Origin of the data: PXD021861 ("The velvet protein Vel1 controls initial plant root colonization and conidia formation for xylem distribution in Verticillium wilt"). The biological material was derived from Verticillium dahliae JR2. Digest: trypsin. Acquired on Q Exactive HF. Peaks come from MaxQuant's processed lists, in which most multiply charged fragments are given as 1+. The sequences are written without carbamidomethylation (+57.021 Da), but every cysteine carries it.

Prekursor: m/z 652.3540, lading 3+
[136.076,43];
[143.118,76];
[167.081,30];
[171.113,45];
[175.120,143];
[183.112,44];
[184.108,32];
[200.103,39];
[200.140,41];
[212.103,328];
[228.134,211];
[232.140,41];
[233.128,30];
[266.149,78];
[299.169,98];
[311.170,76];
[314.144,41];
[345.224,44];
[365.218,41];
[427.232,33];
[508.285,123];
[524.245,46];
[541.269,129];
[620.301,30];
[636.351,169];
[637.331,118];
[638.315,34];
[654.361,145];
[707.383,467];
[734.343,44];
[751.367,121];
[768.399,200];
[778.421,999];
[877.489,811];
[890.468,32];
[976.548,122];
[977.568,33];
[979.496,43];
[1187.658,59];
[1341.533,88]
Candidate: LNAQNINPNVVAAQYAVR
Estimated confidence: confident, 99%
Other possibilities: none found
Molecular formula: C85H139N27O26
Annotation: 778.421 y7, 877.489 y8, 707.383 y6, 212.103 internal-NP, 228.134 b2, 768.399 b7, 636.351 y5, 654.361 b6, 175.120 y1, 541.269 b5, 508.285 y4, 976.548 y9, 751.367 b7-NH3, 637.331 b6-NH3, 299.169 b3, 311.170 internal-PNV, 143.118 internal-VA-CO, 1187.658 y11, 524.245 b5-NH3, 171.113 internal-VA, 345.224 y3, 136.076 Imm-Y, 979.496 b9, 200.140 a2, 314.144 internal-NAQ, 200.103 internal-AQ, 427.232 b4, 184.108 internal-NP-CO